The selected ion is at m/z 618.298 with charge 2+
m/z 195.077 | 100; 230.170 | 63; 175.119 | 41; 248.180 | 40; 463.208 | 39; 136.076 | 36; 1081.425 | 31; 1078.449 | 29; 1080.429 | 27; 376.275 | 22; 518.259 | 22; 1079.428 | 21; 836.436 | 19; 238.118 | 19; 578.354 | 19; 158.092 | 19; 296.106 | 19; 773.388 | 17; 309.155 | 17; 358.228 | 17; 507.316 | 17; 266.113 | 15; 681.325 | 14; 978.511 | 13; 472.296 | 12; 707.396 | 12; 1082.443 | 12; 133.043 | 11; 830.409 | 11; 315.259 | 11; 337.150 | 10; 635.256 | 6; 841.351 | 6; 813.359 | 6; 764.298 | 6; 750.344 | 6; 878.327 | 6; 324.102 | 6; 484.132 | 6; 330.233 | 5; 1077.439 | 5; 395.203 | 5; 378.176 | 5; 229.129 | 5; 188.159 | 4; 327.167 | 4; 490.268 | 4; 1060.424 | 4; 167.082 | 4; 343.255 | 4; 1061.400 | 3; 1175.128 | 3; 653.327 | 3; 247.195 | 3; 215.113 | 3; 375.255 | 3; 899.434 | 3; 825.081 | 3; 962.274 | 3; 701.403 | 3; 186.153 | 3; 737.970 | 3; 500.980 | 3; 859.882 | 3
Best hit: [TMT6plex]-LEEGDGC[Carbamidomethyl]AR 99%
Monoisotopic mass: 1234.5815 Da | Explained intensity: 27% | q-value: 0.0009 | Neutral mass: 1234.581 Da | Residues whose order the peaks leave open: G4-D5, C7-A8
Peak annotations:
immonium C(cam): 133.043
y_1-17: 158.092
y_1: 175.119
y_2-17: 229.129
whole tag: 230.170
a_1: 315.259
b_1: 343.255
y_4: 463.208
b_2: 472.296
y_6: 635.256
y_7: 764.298
b_5: 773.388
b_6: 830.409

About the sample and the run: The sample was prepared from Homo sapiens. Enzyme: trypsin. MS2 spectra: HCD, acquired on Q Exactive.